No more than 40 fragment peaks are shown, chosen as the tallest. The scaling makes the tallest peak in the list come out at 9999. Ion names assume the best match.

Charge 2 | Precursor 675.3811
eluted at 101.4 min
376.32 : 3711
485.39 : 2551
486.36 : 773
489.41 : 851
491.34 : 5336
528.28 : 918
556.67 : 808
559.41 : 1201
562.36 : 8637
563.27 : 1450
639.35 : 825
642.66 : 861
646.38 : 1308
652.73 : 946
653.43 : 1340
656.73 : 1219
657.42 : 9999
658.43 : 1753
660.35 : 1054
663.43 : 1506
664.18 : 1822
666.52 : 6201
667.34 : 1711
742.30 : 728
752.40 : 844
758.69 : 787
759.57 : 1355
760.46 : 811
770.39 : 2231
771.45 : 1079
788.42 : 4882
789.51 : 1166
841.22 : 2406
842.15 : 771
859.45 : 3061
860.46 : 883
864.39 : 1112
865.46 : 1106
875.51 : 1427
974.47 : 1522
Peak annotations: y1 +K[+229.1629] (376.32), y2 +D (491.34), y3 +A (562.36), y6 +SLI (875.51), y8²⁺ +LE (559.41), b8 (859.45), b9 +D (974.47), b7-H2O (770.39), y4-H2O or b6-H2O (657.42), y5 or b7 (788.42), prec-H2O²⁺ (666.52), y3+i (563.27), b8+i (860.46)
Sequences that fit:
1. TMLESLIADK[+229.1629] (prob. 99%)
Modifications: a TMT 6/10/11-plex tag on K10
Chemical formula: C56[13C]4H105N12[15N]O19S
Monoisotopic mass: 1348.7475 Da
Precursor error: +0.1 ppm
Share of listed intensity explained: 61%
Backbone bonds with an ion: 5 of 9
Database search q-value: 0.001
Measured neutral mass: 1348.748 Da
Stretches of unproven order: T1-M2, L3-E4, S5-I7

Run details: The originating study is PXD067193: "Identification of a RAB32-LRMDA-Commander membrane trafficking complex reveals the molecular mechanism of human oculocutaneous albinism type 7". Sample: Homo sapiens. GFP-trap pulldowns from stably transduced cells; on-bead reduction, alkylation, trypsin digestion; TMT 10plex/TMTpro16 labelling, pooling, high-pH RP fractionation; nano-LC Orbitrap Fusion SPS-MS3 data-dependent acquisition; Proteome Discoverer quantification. Conditions of this sample: material: GFP-trap pulldown from cultured cells; treatment: GFP-trap pull-down; method: TMT 10plex, high-pH fractionated, SPS-MS3, Proteome Discoverer result file. The protein sample was treated with trypsin for digestion. Acquired with CID fragmentation. Fragments were measured at unit resolution, so match them within 0.5 m/z.